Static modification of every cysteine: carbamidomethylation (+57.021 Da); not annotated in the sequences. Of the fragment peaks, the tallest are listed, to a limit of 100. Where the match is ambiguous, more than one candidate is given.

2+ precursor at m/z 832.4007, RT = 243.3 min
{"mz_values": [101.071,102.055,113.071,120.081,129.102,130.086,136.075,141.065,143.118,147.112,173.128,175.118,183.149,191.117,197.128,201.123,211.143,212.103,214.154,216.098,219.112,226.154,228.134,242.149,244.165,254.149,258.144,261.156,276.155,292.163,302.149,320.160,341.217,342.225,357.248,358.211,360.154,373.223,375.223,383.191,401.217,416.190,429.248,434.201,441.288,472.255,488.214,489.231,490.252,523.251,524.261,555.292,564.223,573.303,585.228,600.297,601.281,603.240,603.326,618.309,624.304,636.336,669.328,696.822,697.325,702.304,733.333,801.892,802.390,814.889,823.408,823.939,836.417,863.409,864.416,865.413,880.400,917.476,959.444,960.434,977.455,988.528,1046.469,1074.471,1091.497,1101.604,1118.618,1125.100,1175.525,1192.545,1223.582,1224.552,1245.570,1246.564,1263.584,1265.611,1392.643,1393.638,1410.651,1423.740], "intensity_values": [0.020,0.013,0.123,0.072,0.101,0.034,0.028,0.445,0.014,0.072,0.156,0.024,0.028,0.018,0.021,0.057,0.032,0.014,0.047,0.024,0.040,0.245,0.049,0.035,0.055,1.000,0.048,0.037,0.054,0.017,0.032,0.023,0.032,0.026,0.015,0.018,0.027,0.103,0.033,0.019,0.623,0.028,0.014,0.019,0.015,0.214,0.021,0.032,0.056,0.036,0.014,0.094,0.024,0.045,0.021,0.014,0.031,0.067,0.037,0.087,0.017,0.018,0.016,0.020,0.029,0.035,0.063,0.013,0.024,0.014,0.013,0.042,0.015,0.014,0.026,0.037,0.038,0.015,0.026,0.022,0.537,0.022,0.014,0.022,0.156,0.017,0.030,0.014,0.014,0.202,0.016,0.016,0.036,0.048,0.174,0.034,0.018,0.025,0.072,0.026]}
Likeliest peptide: [Carbamyl]-PLFATNPFDQDVEK
Confidence in the match: 99%
Calculated mass: 1662.7890 Da; Matched intensity: 80%; Bond coverage: 13 of 13; Source protein: Signal transducing adapter molecule 1 (STAM, Q92783); Residues: 2-15; Observed mass: 1662.787 Da; Residues whose order the peaks leave open: none
Assignments:
m/z 254.149: b2
m/z 401.217: b3
m/z 977.455: y8
m/z 141.065: b1
m/z 226.154: a2
m/z 472.255: b4
m/z 1192.545: y10
m/z 1263.584: y11
m/z 1091.497: y9
m/z 113.071: a1
m/z 373.223: a3
m/z 129.102: y1-18
m/z 555.292: b5-18
m/z 618.309: y5
m/z 1410.651: y12
m/z 120.081: F immonium
m/z 147.112: y1
m/z 603.240: int PFDQD
m/z 733.333: y6
m/z 490.252: y4
m/z 276.155: y2
m/z 1246.564: y11-17
m/z 258.144: y2-18
m/z 573.303: b5
m/z 219.112: int FA
m/z 880.400: y7
m/z 1245.570: y11-18
m/z 702.304: int PFDQDV
m/z 130.086: y1-17
m/z 375.223: y3
m/z 302.149: int FAT-18
m/z 489.231: y8(2+)
m/z 601.281: y5-17
m/z 697.325: y12-18(2+) iso1
m/z 360.154: int PFD
m/z 959.444: y8-18
m/z 1393.638: y12-18 iso1
m/z 216.098: int TN
m/z 320.160: int FAT
m/z 960.434: y8-17
m/z 1074.471: y9-17
m/z 488.214: int PFDQ
m/z 696.822: y12-18(2+)
m/z 101.071: Q immonium
m/z 434.201: int FATN
m/z 1392.643: y12-18
m/z 191.117: int FA-28
m/z 669.328: b6-18
m/z 1175.525: y10-17
m/z 600.297: y5-18
m/z 212.103: int NP
m/z 102.055: E immonium

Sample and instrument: Organism of origin: Homo sapiens. Sample details: material: cell line; strain: 59M. Proteolytic enzyme: trypsin. Fragmentation was done with HCD.